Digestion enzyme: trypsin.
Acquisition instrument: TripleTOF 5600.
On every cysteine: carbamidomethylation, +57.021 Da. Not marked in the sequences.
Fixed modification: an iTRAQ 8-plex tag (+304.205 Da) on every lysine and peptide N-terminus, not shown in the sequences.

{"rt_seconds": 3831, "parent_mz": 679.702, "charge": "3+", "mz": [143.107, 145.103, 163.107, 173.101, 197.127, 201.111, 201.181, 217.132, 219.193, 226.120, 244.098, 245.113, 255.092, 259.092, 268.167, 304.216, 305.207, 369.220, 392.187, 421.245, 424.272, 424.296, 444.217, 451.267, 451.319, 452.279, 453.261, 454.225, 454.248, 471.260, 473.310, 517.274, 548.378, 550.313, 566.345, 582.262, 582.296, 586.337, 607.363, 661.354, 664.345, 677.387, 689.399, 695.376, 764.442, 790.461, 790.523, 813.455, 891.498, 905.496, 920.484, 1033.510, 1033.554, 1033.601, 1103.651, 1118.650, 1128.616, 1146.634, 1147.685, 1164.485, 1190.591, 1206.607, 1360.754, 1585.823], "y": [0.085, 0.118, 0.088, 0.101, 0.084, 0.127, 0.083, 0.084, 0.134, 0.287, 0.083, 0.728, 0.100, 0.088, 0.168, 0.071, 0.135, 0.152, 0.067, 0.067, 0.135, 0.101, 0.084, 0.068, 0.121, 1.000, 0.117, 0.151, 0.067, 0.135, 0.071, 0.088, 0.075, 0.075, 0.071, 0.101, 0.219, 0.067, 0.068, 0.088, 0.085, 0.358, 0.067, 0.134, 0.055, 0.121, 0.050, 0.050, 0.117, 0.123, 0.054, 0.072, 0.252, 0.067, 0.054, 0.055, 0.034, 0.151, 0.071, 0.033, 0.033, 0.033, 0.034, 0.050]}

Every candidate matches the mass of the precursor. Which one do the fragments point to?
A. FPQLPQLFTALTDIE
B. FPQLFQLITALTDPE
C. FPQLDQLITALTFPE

FPQLDQLITALTFPE, labeled C.

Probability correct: 99%
What each peak is:
ion	m/z
b1+	452.28
y2+	245.11
b3+	677.39
b6+	1033.55
internal-PQLD	454.23
b7+	1146.63
b5+	905.50
b4+	790.46
y8+	891.50
y3+	392.19
y12+++	454.25
a7+	1118.65
y14+	1585.82
b7-H2O+	1128.62
b9+	1360.75